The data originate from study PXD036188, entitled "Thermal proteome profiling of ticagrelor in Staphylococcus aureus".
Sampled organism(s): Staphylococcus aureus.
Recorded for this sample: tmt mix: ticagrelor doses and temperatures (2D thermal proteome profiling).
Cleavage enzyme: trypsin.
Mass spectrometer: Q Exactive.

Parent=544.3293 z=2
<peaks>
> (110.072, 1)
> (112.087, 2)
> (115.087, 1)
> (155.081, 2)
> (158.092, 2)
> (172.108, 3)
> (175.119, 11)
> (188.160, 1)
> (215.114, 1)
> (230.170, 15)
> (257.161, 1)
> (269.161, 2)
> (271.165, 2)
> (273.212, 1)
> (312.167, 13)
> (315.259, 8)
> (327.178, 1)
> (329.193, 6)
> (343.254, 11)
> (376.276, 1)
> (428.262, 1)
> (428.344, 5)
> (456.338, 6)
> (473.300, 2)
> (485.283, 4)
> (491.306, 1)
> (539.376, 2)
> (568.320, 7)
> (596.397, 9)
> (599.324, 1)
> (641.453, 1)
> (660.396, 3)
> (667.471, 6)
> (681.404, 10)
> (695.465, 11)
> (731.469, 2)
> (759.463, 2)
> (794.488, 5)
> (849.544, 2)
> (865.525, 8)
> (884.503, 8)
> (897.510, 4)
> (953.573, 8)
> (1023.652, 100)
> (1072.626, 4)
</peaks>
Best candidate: (tmt)-LLM(ox)GVPGR
Posterior probability: 99%
Calculated mass: 1086.6422 Da
Mass error: +1.7 ppm
Matched intensity: 45%
Cleavages seen: 6 of 7
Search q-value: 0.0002
Peaks accounted for: 175.119 is y1 | 329.193 is y3 | 428.262 is y4 | 485.283 is y5 | 343.254 is b1 | 456.338 is b2 | 660.396 is b4 | 759.463 is b5 | 158.092 is y1-NH3 | 215.114 is y2-NH3 | 312.167 is y3-NH3 | 568.320 is y6-CH4SO | 681.404 is y7-CH4SO | 539.376 is b3-CH4SO | 596.397 is b4-CH4SO | 695.465 is b5-CH4SO | 849.544 is b7-CH4SO | 315.259 is a1 | 428.344 is a2 | 731.469 is a5 | 112.087 is R-NH3 immonium | 230.170 is cleaved tag